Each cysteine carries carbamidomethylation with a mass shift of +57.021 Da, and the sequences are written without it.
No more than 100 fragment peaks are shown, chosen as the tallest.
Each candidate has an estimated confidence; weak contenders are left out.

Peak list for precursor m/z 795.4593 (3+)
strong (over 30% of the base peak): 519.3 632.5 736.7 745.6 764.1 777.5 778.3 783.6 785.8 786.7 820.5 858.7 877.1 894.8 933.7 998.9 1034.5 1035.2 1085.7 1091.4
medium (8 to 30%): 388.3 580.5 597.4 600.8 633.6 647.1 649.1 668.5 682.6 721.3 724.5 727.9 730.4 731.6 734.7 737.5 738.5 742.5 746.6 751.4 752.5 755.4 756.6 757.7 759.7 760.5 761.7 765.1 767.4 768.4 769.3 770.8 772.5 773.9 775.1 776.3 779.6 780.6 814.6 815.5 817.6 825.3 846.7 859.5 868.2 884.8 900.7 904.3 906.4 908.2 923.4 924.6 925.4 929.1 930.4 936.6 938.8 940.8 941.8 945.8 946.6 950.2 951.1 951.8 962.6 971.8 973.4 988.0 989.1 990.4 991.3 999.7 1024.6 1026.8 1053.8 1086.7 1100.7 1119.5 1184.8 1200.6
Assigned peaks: y4 (388.3), y5 (519.3), y6 (632.5), y7 (745.6), y8 (858.7), y9 (971.8), y10 (1085.7), y11 (1184.8), y18 2+ (894.8), y19 2+ (951.1), b6 (597.4), b7 (668.5), b8 (755.4), b13 (1200.6), b16 2+ (764.1), b17 2+ (820.5), b18 2+ (877.1), b19 2+ (933.7), b21 2+ (1034.5), b22 2+ (1091.4), b8-H2O (737.5), b20 2+ or y20-H2O 2+ (998.9), y6 iso1 (633.6), y7 iso1 (746.6), y8 iso1 (859.5), y10 iso1 (1086.7)
Best candidate: GQANLIASTSSAVVNLILIMALGK (99%)
Modifications: none | Molecular formula: C105H186N28O32S | Theoretical neutral mass: 2383.3509 Da | Precursor error: +2.2 ppm | Bond coverage: 14 of 23 | Residues the ladder does not order: G1-L5, T9-V13, G23-K24

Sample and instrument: The specimen is from Magallana gigas. Experimental condition: material: gill mitochondria; extract: phosphoprotein-enriched mitochondrial proteins. The protein sample was treated with trypsin for digestion. Fragment masses are of low resolution, good to about 0.5 m/z.